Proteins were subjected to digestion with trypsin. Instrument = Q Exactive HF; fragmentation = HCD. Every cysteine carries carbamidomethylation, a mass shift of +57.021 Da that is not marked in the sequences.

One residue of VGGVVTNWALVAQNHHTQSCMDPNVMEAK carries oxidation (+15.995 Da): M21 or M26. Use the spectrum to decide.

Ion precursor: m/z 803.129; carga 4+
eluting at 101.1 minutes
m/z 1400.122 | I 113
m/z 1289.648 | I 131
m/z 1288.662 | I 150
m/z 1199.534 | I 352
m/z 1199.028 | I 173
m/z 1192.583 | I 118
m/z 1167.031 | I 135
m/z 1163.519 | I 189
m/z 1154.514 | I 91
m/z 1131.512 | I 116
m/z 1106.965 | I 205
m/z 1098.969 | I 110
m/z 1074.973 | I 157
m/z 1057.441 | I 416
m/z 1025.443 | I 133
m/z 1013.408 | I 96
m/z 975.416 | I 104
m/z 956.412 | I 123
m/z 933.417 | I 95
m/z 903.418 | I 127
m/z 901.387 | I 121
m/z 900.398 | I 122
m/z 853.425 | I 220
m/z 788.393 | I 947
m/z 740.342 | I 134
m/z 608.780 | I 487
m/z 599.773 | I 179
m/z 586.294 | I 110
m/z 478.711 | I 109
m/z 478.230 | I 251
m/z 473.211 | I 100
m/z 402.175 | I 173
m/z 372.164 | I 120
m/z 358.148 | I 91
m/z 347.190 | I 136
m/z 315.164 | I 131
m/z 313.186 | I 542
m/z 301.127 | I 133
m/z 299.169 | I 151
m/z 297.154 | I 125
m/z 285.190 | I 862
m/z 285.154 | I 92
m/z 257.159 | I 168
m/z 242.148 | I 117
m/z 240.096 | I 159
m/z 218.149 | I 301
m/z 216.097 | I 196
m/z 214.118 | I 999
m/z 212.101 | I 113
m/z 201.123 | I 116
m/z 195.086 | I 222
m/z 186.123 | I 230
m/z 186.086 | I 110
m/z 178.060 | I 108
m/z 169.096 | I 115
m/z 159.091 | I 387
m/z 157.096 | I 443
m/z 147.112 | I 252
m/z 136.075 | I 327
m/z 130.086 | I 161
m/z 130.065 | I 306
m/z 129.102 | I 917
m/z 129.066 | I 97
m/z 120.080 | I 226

The fragment evidence, y(4) at 478.230, y(7) at 788.393 and y(8) at 903.418, agrees with M21 but not with M26. Site: M21. Peptide: VGGVVTNWALVAQNHHTQSCM[Oxidation]DPNVMEAK.

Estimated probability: 99%
Peak labels:
129.102,a(2)
130.086,y(1)-NH3
147.112,y(1)
157.096,b(2)
159.091,immonium W
186.123,a(3)
201.123,y(2)-NH3
212.101,internal PN
214.118,b(3)
216.097,internal TN
218.149,y(2)
285.190,a(4)
297.154,internal VTN-H2O
299.169,internal VAQ
301.127,internal NW
313.186,b(4)
315.164,internal VTN
347.190,y(3)
372.164,internal NWA
402.175,internal TNW
473.211,internal TNWA
478.230,y(4)
788.393,y(7)
903.418,y(8)
933.417,y(24)+++
1013.408,y(17)-NH3++
1025.443,y(18)-CH4SO++
1057.441,y(18)++
1074.973,y(19)-CH4SO++
1106.965,y(19)++
1131.512,y(20)-CH4SO++
1154.514,y(20)-H2O++
1163.519,y(20)++
1167.031,y(21)-CH4SO++
1199.028,y(21)++
1199.534,y(21)++ M+1